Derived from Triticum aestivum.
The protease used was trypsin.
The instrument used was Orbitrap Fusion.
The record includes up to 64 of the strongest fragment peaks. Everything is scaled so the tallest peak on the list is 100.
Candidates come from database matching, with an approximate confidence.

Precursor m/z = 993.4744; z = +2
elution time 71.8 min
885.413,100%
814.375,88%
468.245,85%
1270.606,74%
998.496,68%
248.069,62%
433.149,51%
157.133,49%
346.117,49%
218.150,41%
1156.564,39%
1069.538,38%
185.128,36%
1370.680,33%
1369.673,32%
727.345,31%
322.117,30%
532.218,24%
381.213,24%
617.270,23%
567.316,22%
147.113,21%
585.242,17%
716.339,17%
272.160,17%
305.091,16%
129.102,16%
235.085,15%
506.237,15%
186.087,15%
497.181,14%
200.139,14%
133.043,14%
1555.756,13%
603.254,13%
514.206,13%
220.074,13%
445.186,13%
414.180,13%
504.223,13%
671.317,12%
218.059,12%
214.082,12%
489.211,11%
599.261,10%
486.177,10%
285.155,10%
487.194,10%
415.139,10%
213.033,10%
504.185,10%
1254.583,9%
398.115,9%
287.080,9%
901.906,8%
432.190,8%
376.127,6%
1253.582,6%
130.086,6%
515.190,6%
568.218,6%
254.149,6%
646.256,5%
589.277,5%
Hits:
1. AISC[Carbamidomethyl]GQVNSALASC[Carbamidomethyl]VSYAK | 99%
Formula: C82H136N24O29S2; Theoretical neutral mass: 1984.9346 Da; Cleavages seen: 17 of 18; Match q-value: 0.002; Measured neutral mass: 1984.934 Da; Specificity: one end was not made by the enzyme
Matched peaks:
129.10  y1-H2O
130.09  y1-NH3
133.04  C(cam) immonium
147.11  y1
157.13  a2
185.13  b2
186.09  GQ internal
200.14  y2-H2O
218.06  C[Carbamidomethyl]G internal
218.15  y2
220.07  SC[Carbamidomethyl]-CO internal
248.07  SC[Carbamidomethyl] internal
254.15  b3-H2O
272.16  b3
285.16  GQV internal
287.08  SC[Carbamidomethyl]G-H2O internal
305.09  SC[Carbamidomethyl]G internal
346.12  C[Carbamidomethyl]GQ internal
381.21  y3
414.18  b4-H2O
432.19  b4
433.15  SC[Carbamidomethyl]GQ internal
445.19  C[Carbamidomethyl]GQV internal
468.25  y4
489.21  b5
567.32  y5
589.28  a6
599.26  b6-H2O
617.27  b6
716.34  b7
727.35  y6
814.38  y7
885.41  y8
998.50  y9
1069.54  y10
1156.56  y11
1253.58  y12-NH3
1270.61  y12
1369.67  y13
1370.68  y13 13C